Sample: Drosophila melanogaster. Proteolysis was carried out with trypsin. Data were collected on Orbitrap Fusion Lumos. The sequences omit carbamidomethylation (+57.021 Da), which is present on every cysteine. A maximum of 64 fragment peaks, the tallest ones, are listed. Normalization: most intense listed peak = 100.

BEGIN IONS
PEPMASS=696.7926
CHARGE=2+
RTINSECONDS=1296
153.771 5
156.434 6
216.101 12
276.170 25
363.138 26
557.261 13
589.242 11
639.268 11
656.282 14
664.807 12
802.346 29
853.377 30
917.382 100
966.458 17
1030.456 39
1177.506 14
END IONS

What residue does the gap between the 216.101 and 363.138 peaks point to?
Observed 147.037, residue mass 147.035, matched to methionine (M) with oxidation.

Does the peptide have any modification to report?
Yes, it carries oxidation on M3 and oxidation on M8.

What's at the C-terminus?
Arginine [R].

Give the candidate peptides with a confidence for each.
1. TNM[Oxidation]IDYTM[Oxidation]DTR, 0.99

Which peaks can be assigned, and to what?
y2 at 276.170; y5 at 639.268; y6 at 802.346; y7 at 917.382; y8 at 1030.456; y9 at 1177.506; y9^2 at 589.242; b2 at 216.101; b3 at 363.138; y7-CH4SO at 853.377; y8-CH4SO at 966.458